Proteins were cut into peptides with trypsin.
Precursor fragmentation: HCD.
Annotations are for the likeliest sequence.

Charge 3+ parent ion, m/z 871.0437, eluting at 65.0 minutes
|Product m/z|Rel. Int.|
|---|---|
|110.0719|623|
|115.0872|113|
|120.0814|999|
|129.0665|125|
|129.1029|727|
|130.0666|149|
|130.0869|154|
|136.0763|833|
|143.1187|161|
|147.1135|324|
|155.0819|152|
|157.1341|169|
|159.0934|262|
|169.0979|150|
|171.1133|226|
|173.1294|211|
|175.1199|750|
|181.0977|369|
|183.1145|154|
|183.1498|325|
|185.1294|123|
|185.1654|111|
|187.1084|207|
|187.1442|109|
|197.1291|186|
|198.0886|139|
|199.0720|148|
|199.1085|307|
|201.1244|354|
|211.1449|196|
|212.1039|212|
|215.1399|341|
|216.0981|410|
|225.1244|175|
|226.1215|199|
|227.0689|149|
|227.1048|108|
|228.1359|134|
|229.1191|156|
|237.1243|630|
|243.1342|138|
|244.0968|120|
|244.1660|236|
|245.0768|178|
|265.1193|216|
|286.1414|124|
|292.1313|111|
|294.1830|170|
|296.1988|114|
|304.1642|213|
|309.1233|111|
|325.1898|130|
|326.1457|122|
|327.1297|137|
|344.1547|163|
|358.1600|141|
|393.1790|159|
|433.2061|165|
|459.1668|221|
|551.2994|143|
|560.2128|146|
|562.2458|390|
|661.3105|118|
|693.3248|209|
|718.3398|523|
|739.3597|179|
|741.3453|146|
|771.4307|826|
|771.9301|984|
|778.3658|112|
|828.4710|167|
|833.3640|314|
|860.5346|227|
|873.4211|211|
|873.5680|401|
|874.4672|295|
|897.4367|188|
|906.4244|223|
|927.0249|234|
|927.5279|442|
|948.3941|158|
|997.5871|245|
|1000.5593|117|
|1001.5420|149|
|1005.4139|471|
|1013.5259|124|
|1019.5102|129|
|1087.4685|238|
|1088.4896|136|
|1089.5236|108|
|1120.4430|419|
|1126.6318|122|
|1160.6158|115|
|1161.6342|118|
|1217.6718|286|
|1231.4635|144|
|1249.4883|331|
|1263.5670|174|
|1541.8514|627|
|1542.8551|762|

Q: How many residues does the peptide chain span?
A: 23 residues.

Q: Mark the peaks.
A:
y1 175.12
y2 304.16
y3 433.21
y4 562.25
y6 718.34
y7 833.36
y8 948.39
y9 1005.41
y10 1120.44
y11 1249.49
b2 201.12
b7 778.37
b8 906.42
b9 1019.51
b2-H2O 183.11
b3-H2O 296.20
a2 173.13
internal-GVE 286.14
internal-IED 358.16
Imm-F 120.08

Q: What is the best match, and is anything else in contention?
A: VTLSDFDQIEDVEDGDDGVEEER
Conf.: 99%
Other possibilities: none
Likely co-fragmented peptide: TYQSQFPTIPNLGYHSVISSLVR, 3+, precursor 869.79. Ions: b2 265.12, b3 393.18, y9 997.59, y11 1217.67, y14 1541.85